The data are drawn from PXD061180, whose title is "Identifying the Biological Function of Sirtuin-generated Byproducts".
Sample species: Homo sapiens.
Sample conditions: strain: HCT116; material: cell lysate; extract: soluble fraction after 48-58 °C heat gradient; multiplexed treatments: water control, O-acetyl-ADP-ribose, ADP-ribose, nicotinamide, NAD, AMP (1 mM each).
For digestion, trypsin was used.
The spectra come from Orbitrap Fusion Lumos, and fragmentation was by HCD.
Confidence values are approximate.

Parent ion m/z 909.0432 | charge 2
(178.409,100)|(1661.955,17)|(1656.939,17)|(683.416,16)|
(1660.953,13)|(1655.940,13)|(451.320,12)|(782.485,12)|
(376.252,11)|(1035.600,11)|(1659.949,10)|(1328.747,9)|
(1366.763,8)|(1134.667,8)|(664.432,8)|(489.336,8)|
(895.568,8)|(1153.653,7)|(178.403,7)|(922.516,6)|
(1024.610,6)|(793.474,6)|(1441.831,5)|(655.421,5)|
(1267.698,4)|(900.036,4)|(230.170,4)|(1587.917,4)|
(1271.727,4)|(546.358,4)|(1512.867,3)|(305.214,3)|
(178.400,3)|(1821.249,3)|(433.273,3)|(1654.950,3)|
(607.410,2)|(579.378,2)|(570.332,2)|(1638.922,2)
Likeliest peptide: [+304.2071]-AIGHVIEEGGVK[+304.2071] (confidence 99%)
PTMs: a TMTpro tag on the N-terminus and a TMTpro tag on K12 | Theoretical neutral mass: 1816.0704 Da | Error: +0.8 ppm | Explained intensity: 45% | Bonds covered: 11 of 11 | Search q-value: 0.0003 | From protein: Neuronal-specific septin-3 (SEPTIN3, Q9UH03) | Protein positions: 107-118 | Taxon: Homo sapiens | Measured neutral mass: 1816.072 Da | Stretches of unproven order: none
Identified fragments:
* 451.320 = y1
* 607.410 = y3
* 664.432 = y4
* 793.474 = y5
* 922.516 = y6
* 1035.600 = y7
* 1134.667 = y8
* 1271.727 = y9
* 1328.747 = y10
* 1441.831 = y11
* 376.252 = b1
* 489.336 = b2
* 546.358 = b3
* 683.416 = b4
* 782.485 = b5
* 895.568 = b6
* 1024.610 = b7
* 1153.653 = b8
* 1267.698 = b10
* 1366.763 = b11
* 655.421 = a4
* 900.036 = p-H2O^2
* 305.214 = cleaved tag